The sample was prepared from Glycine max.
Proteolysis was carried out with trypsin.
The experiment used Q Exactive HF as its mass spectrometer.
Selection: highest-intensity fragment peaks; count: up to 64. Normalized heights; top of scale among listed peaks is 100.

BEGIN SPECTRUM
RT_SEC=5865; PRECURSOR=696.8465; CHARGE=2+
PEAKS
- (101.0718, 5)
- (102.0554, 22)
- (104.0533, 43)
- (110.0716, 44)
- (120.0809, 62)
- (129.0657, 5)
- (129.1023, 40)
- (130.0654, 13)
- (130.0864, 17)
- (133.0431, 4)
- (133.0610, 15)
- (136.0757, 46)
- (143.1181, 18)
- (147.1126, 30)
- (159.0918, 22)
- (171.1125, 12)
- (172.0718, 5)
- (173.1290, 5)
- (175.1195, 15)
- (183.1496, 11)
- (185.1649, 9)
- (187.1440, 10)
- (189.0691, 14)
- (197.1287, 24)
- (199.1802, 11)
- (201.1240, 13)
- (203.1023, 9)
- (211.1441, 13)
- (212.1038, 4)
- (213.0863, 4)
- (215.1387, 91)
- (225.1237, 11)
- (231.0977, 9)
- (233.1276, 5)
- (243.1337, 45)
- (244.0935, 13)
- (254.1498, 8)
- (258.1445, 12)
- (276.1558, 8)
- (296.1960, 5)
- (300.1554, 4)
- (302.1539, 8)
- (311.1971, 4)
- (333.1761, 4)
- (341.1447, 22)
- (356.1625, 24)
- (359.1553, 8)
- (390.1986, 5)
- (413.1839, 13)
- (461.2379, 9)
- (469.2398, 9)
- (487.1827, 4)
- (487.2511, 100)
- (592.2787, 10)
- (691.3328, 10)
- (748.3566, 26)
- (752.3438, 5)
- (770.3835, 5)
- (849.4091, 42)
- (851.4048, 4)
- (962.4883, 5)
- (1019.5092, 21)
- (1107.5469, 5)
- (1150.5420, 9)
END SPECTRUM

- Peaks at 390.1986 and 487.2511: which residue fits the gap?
  Gap 97.0525: proline (P), residue mass 97.0528.

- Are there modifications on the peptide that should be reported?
  No, none.

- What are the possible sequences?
  ELMGLTGGFPGGEK
Certainty: high

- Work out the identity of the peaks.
  y1 147.1126, y2 276.1558, y3 333.1761, y4 390.1986, y5 487.2511, y7 691.3328, y8 748.3566, y9 849.4091, y10 962.4883, y11 1019.5092, y12 1150.5420, b2 243.1337, y1-H2O 129.1023, y1-NH3 130.0864, y2-H2O 258.1445, y5-H2O 469.2398, b2-H2O 225.1237, b3-H2O 356.1625, b4-H2O 413.1839, a1 102.0554, a2 215.1387, internal GL-CO 143.1181, internal GL 171.1125, internal MG 189.0691, internal PGG 212.1038, internal GGE 244.0935, internal LMG 302.1539, internal PGGE 341.1447, Imm-M 104.0533, Imm-F 120.0809